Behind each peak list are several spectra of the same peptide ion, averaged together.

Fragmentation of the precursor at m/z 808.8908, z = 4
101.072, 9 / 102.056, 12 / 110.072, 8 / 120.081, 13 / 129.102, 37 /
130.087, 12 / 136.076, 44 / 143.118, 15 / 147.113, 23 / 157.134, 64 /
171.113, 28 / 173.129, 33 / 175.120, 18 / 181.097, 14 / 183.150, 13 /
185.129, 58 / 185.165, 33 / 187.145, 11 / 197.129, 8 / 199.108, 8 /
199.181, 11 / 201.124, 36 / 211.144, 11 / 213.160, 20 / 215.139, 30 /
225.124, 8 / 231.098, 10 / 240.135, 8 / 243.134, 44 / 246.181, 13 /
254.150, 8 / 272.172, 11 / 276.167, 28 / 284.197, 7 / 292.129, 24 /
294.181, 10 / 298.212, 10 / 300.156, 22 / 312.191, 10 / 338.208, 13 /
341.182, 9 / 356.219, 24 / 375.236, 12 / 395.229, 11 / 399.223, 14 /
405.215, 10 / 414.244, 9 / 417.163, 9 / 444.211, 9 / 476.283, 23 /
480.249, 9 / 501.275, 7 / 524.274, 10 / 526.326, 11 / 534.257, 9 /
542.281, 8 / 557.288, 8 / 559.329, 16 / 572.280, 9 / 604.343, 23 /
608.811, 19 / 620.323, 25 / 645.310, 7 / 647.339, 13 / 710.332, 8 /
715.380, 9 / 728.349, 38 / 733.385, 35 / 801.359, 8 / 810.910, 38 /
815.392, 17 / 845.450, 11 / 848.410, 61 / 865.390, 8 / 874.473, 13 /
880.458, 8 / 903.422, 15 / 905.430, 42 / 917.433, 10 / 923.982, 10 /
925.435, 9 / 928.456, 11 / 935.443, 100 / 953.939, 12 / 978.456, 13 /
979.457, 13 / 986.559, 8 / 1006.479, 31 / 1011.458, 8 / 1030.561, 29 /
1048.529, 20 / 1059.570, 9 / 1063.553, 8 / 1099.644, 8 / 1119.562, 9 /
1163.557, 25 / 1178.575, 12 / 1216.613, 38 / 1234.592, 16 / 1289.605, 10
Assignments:
  147.113 y1 +K
  246.181 y2 +V
  1063.553 y9
  1178.575 y10 +D
  925.435 y16 2+
  953.939 y17 2+ +G
  1011.458 y18 2+ +N(+0.98)
  865.390 y23 3+
  185.129 b2 +AL
  298.212 b3 +L
  526.326 b5 +DI
  129.102 y1-H2O
  130.087 y1-NH3
  215.139 y4-NH3 2+
  1289.605 y11-NH3
  645.310 y11-NH3 2+
  395.229 b4-H2O
  157.134 a2
  101.072 imm. Q
  102.056 imm. E
Match: ALLDILADEKEN(+0.98)GPEDTTQDDDMKQSIVK
Est. probability: 90%
Elemental formula: C135H222N34O55S

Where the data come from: Taxon: Escherichia coli. The fragments were produced by HCD.